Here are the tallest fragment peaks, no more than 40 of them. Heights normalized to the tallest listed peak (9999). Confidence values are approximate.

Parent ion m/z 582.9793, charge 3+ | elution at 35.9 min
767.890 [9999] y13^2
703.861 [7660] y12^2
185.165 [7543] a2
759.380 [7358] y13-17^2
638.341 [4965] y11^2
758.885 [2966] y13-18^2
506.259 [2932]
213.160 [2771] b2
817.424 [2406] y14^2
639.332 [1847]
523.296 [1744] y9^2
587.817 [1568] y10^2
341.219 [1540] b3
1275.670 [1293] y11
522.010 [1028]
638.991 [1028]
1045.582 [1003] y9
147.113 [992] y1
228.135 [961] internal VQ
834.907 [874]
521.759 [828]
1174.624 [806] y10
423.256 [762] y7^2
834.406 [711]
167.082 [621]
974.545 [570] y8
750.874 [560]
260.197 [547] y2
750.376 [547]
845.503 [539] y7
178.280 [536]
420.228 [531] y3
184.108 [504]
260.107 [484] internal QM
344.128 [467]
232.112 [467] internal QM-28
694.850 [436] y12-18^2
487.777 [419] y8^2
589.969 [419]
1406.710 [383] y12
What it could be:
#1 IVQMTEAEVRGLC[+57.0215]IK [0.99]
Modified residues: carbamidomethylation on C13 | Elemental formula: C74H131N21O23S2 | Monoisotopic mass: 1745.9168 Da | Precursor mass error: -0.4 ppm | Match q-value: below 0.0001 | Protein's organism: Homo sapiens | Measured neutral mass: 1745.916 Da | Residues the ladder does not order: V9-L12

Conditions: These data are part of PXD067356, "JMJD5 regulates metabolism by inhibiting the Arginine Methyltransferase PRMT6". Organisms in this study: Homo sapiens and Mus musculus. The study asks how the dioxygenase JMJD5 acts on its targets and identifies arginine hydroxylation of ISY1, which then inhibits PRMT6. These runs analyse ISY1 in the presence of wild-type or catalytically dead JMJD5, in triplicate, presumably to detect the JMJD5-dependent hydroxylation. Recorded for this sample: genotype: JMJD5 catalytically dead mutant. Proteolytic enzyme: trypsin. Instrument = Orbitrap Fusion Lumos; fragmentation = HCD.